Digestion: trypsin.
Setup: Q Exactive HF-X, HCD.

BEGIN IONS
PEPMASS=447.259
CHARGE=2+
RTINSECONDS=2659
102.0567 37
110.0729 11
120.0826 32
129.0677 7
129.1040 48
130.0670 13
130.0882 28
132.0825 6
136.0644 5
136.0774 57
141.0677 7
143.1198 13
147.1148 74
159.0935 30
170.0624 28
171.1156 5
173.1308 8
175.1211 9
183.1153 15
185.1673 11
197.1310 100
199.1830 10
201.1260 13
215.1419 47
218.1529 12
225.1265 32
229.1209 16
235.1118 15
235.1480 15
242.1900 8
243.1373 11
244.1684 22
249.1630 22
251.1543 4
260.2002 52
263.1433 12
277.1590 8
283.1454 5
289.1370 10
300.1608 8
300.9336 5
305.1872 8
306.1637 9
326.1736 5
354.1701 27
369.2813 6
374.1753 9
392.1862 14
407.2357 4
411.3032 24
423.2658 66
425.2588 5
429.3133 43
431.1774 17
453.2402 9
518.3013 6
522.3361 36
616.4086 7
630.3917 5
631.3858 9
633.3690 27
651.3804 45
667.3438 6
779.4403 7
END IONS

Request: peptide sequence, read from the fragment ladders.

Precursor: m/z 447.259; charge: 2+; neutral mass: 892.503 Da.

Take water plus a proton (19.018) as the start and read the y series from the C-terminus:
y1 147.1148: +128.0970 = K
y2 260.2002: +113.0854 = L/I
y3 423.2658: +163.0656 = Y
y4 522.3361: +99.0703 = V
y5 651.3804: +129.0443 = E
Gap from the last y ion to MH+: 242.13 = a gap that may be E + L/I, or K + N (this step gives no order)

Reading, N- to C-terminus: [242.13]EVYLK (unresolved stretches are given as masses). Read L as L or I.

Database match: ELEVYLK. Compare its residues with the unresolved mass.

- EL: calculated 242.127, observed 242.13
Total: 892.491 Da calculated, 892.503 Da from the precursor.

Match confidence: 99%
Fragment matches: y1 at 147.1148 | y2 at 260.2002 | y3 at 423.2658 | y4 at 522.3361 | y5 at 651.3804 | b2 at 243.1373 | y1-H2O at 129.1040 | y1-NH3 at 130.0882 | y2-H2O at 242.1900 | y5-H2O at 633.3690 | b2-H2O at 225.1265 | b3-H2O at 354.1701 | b4-H2O at 453.2402 | a1 at 102.0567 | a2 at 215.1419 | internal EV-CO at 201.1260 | internal EV at 229.1209 | internal VY-CO at 235.1480 | internal YL-CO at 249.1630 | internal VY at 263.1433 | internal YL at 277.1590 | internal EVY-H2O at 374.1753 | internal EVY at 392.1862 | imm. Y at 136.0774